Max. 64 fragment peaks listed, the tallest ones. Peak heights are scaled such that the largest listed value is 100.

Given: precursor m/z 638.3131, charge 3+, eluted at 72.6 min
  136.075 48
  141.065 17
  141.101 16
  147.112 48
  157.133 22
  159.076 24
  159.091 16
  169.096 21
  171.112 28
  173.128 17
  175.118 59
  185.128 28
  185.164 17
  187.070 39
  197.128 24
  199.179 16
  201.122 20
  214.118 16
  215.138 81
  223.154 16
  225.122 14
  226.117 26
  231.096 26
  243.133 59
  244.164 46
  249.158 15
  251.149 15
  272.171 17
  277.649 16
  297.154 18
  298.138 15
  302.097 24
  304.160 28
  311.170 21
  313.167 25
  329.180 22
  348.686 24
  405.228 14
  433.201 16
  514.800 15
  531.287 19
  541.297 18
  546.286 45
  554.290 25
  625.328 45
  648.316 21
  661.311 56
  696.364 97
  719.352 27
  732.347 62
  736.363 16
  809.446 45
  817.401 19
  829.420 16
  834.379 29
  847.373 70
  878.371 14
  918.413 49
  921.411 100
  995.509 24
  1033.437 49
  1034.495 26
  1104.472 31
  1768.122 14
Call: KAEPQAALADADADLEER [99%]
Modified residues: none | Formula: C79H129N23O32 | Precursor mass error: +0.0 ppm | Share of listed intensity explained: 60% | Cleavages seen: 14 of 17 | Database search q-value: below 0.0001 | From protein: Charged multivesicular body protein 2A (CHMP2A, A0A671WM56) | Measured neutral mass: 1911.917 Da
Assigned peaks: 157.133 is internal AL-28 | 159.076 is internal AD-28 | 175.118 is y1 | 185.128 is internal AL | 187.070 is internal AD | 215.138 is internal LE-28 | 225.122 is internal LE-18 | 226.117 is internal PQ | 243.133 is internal LE | 277.649 is b5^2 | 297.154 is internal PQA | 298.138 is internal AEP | 302.097 is internal DAD | 304.160 is y2 | 311.170 is b3-18 | 313.167 is b6^2 | 329.180 is b3 | 348.686 is b7^2 | 405.228 is b8^2 | 433.201 is y3 | 546.286 is y4 | 554.290 is b5 | 625.328 is b6 | 661.311 is y5 | 696.364 is b7 | 732.347 is y6 | 809.446 is b8 | 847.373 is y7 | 918.413 is y8 | 995.509 is b10 | 1033.437 is y9 | 1104.472 is y10

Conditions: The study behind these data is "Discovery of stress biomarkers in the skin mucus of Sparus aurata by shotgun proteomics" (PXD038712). Sample organism: Sparus aurata. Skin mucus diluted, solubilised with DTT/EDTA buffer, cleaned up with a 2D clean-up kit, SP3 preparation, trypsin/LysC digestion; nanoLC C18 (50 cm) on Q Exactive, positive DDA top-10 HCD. The sample: material: skin mucus; treatment: repeated net-handling. enzyme=trypsin. Spectrometer: Q Exactive.